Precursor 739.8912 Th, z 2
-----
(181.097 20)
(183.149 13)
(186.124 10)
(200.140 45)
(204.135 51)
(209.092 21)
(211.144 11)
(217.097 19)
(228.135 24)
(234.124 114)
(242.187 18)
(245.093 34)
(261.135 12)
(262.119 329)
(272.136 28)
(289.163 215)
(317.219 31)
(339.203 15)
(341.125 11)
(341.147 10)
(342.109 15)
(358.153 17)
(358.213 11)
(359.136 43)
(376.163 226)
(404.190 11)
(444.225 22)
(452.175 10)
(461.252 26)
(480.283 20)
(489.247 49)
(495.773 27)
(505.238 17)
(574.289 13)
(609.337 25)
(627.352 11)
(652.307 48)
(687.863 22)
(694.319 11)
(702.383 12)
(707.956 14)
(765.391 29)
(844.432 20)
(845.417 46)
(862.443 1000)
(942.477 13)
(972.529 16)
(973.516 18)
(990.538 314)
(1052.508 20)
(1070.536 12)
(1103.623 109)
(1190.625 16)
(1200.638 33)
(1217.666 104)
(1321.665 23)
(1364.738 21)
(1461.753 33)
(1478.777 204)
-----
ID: NFNIKPIFTDNR (confident)
Mods: none
Theoretical neutral mass: 1477.7678 Da
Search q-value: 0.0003
From protein: Acetyl-CoA carboxylase (ACC1, Q00955)
Position in protein: 1307-1318
Observed mass: 1477.768 Da
Order taken from the database: N11-R12
Annotated peaks:
862.44 y7
262.12 b2
990.54 y8
376.16 b3
289.16 y2
1478.78 precursor
234.12 a2
1103.62 y9
1217.67 y10
489.25 b4
652.31 y5
845.42 y7-NH3
200.14 internal NI-CO
359.14 b3-NH3
245.09 b2-NH3
1200.64 y10-NH3
765.39 y6
272.14 y2-NH3
495.77 y8²⁺
461.25 a4
609.34 y10²⁺
228.14 internal NI
1364.74 y11
844.43 y7-H2O
973.52 y8-NH3
242.19 internal IK
358.15 b3-H2O
505.24 y4
972.53 y8-H2O
1190.63 b10
183.15 internal PI-CO
574.29 internal PIFTD
358.21 internal PIF
211.14 internal PI
404.19 y3

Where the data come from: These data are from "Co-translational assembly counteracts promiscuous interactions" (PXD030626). Taxon: Saccharomyces cerevisiae. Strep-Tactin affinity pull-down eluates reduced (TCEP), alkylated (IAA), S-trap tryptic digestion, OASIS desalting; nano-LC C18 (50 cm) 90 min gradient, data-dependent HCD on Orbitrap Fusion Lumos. Sample details: material: affinity pull-down eluate. Digest: trypsin. The experiment used Orbitrap Fusion Lumos as its mass spectrometer. The peak lists were processed by MaxQuant, which moves fragments of known charge to their 1+ m/z.